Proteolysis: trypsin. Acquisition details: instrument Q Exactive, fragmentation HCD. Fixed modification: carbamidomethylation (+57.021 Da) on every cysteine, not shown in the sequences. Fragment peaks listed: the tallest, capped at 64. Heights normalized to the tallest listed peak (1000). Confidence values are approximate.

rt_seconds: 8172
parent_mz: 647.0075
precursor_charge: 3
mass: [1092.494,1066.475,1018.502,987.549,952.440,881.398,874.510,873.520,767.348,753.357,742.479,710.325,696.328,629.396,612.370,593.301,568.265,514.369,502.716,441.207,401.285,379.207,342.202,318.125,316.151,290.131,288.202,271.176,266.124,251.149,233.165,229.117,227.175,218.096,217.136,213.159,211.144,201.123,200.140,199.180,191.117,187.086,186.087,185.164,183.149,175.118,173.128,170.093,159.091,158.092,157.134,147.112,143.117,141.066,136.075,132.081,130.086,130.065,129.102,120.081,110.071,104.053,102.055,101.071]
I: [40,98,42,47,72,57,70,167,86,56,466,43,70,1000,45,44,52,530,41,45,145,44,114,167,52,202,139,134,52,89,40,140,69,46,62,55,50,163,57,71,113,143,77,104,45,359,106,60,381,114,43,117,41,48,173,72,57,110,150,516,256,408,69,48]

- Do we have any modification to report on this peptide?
  Nope.

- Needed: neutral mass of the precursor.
  Take the m/z, subtract 1.00728, multiply what remains by 3, and you get 1938.001 Da.

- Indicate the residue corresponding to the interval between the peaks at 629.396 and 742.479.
  Observed difference: 113.083. Matching residue: leucine or isoleucine (L/I). Residue mass: 113.084.

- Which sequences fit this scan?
  * MWLHQANANMIDLILR (very strong)

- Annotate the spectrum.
  629.396 y5
514.369 y4
742.479 y6
104.053 M immonium
159.091 W immonium
175.118 y1
110.071 H immonium
290.131 a2
873.520 y7
318.125 b2
201.123 internal-ID-CO
401.285 y3
229.117 internal-ID
288.202 y2
271.176 y2-NH3
342.202 internal-IDL
158.092 y1-NH3
1066.475 b9
251.149 internal-LH
186.087 internal-AN
952.440 b8
199.180 internal-LI-CO
696.328 b5
227.175 internal-LI
881.398 b7
568.265 b4
266.124 internal-HQ
101.071 Q immonium
612.370 y5-NH3
441.207 b7++
379.207 internal-LHQ

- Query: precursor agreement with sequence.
  Compared with the calculated m/z (647.0062), the error amounts to +2.0 ppm.

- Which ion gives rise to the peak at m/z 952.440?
  The peak at m/z 952.440 is b8: the first 8 residues (MWLHQANA), charge 1+.

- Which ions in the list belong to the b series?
  b2, b4, b5, b7, b8 and b9.

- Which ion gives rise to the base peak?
  At m/z 629.396: y5, corresponding to the last 5 residues (DLILR), charge 1+.